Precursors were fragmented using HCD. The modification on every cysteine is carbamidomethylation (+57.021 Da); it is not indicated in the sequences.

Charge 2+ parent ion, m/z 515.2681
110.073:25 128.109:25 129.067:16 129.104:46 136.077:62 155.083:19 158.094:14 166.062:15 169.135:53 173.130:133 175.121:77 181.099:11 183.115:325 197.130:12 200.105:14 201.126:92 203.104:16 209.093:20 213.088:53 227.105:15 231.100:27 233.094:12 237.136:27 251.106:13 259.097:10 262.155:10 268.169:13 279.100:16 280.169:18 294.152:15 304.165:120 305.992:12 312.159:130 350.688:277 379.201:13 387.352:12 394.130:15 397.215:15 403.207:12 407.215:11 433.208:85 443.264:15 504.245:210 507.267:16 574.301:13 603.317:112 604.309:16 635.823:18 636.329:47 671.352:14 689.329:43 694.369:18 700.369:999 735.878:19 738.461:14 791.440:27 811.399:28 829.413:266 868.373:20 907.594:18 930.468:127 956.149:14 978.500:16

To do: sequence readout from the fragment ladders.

The precursor is at m/z 515.2681, its charge is 2+, and its neutral mass is 1028.522 Da.

y series, read from the C-terminus, starting from water plus a proton (19.018):
y1 175.121: +156.103 = R
y2 304.165: +129.044 = E
y3 433.208: +129.043 = E
y4 504.245: +71.037 = A
y5 603.317: +99.072 = V
y6 700.369: +97.052 = P
y7 829.413: +129.044 = E
y8 930.468: +101.055 = T
Final y -> MH+: 99.06 = V

The peptide comes out as VTEPVAEER, calculated mass 1028.514 Da.

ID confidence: 0.99
Assignments: 158.094 = y1-NH3+; 169.135 = PV-CO internal; 173.130 = a2+; 175.121 = y1+; 183.115 = b2-H2O+; 197.130 = PV internal; 201.126 = b2+; 203.104 = TE-CO internal; 209.093 = EP-H2O internal; 213.088 = TE-H2O internal; 227.105 = EP internal; 231.100 = TE internal; 259.097 = EE internal; 268.169 = PVA internal; 304.165 = y2+; 312.159 = b3-H2O+; 350.688 = y6++; 397.215 = EPVA internal; 433.208 = y3+; 504.245 = y4+; 603.317 = y5+; 700.369 = y6+; 811.399 = y7-H2O+; 829.413 = y7+; 930.468 = y8+